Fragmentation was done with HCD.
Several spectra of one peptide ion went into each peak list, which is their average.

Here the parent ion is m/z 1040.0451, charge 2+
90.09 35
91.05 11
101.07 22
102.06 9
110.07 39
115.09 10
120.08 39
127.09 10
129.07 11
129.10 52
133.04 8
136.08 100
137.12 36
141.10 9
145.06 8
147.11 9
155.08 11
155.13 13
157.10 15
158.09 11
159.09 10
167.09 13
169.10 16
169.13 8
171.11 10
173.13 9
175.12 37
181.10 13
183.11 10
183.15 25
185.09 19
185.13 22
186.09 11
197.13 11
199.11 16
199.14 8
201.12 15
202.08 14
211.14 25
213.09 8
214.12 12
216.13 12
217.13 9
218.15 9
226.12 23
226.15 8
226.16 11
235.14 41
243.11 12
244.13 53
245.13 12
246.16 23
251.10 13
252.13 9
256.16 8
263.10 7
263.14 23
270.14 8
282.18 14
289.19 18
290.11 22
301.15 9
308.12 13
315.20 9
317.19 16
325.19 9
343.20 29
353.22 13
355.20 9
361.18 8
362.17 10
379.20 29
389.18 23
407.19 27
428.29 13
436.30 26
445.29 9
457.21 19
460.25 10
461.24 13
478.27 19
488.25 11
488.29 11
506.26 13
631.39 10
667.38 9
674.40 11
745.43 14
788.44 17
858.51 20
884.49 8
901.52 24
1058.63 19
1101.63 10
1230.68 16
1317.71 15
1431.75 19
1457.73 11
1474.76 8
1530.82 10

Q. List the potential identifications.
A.
1. VYSGVVNS[+43.0058]GDTVLNSVKAAR	almost certain, 99%

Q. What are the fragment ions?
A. [(136.08, "imm(Y)"), (244.13, "internal SGV"), (235.14, "a2"), (175.12, "y1"), (343.20, "internal SGVV"), (379.20, "a4"), (407.19, "b4"), (226.12, "internal SGV-H2O"), (389.18, "b4-H2O"), (246.16, "y2"), (263.14, "b2"), (290.11, "internal YSG-H2O"), (858.51, "y8"), (1058.63, "y10"), (478.27, "a5"), (1230.68, "y12"), (317.19, "y3"), (745.43, "y7"), (308.12, "internal YSG"), (506.26, "b5"), (245.13, "b2-H2O"), (158.09, "y1-NH3"), (488.25, "b5-H2O"), (1457.73, "y14-NH3"), (631.39, "y6"), (445.29, "y4"), (301.15, "internal NSV"), (315.20, "internal SVK"), (1474.76, "y14"), (256.16, "internal GVV")]